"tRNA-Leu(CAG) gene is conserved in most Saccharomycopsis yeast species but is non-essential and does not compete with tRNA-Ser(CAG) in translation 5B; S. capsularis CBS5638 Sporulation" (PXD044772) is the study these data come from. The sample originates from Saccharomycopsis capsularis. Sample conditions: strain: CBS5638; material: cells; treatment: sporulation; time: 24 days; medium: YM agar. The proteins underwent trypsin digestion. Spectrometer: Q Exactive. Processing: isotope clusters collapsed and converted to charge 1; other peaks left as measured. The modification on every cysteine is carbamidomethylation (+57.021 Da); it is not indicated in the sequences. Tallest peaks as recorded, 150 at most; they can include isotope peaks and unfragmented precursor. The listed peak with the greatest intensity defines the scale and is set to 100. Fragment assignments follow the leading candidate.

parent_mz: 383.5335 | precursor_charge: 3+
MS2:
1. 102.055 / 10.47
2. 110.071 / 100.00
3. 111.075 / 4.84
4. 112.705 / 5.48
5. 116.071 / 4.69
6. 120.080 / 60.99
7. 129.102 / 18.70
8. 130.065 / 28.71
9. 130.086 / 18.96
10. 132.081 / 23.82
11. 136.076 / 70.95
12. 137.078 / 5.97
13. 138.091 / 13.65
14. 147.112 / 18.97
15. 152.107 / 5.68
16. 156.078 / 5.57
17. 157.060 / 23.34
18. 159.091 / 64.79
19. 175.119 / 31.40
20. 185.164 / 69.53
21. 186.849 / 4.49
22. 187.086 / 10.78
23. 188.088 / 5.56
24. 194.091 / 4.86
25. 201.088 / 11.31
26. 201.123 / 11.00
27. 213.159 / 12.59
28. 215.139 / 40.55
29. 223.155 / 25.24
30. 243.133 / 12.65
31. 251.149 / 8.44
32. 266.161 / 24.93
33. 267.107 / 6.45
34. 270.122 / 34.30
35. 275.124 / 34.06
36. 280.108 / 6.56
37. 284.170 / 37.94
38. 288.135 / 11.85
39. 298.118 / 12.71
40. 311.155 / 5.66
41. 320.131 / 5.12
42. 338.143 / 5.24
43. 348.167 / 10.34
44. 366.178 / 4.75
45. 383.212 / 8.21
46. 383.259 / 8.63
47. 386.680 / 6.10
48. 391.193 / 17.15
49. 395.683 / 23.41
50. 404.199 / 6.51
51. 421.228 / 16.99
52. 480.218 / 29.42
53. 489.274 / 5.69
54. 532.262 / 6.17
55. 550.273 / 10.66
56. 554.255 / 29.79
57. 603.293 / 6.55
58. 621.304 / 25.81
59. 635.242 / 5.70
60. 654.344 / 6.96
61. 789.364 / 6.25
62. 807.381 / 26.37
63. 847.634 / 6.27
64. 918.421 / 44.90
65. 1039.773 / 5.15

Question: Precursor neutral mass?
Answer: Evaluating 3 × (m/z − 1.00728) gives 1147.579 Da.

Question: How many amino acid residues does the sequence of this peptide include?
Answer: The peptide is 9 residues long.

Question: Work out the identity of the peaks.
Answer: y(1) 147.112 | y(2) 284.170 | y(3) 421.228 | y(4) 550.273 | y(5) 621.304 | y(5)^2 311.155 | y(6) 807.381 | y(6)^2 404.199 | b(2) 213.159 | y(1)-H2O 129.102 | y(1)-NH3 130.086 | y(2)-H2O 266.161 | y(4)-H2O 532.262 | y(5)-H2O 603.293 | y(6)-H2O 789.364 | y(6)-NH3^2 395.683 | y(7)-H2O 918.421 | a(2) 185.164 | int(AE) 201.088 | int(IE-CO) 215.139 | int(IE) 243.133 | int(EH) 267.107 | int(HH) 275.124 | int(AEH) 338.143 | Imm-E 102.055 | Imm-H 110.071 | Imm-W 159.091 | Imm-H isotope 111.075

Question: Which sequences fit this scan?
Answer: VIEWAEHHK
Certainty: 0.99
Lower-ranked matches: none

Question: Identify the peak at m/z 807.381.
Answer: Assignment for m/z 807.381: y(6), i.e. the last 6 residues (WAEHHK), charge 1+.

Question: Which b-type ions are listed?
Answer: b2.

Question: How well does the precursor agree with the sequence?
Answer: Using the theoretical m/z of 383.5331, one obtains an error of +1.1 ppm.

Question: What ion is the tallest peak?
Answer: The ion Imm-H gives the peak at m/z 110.071; it corresponds to the immonium ion of histidine.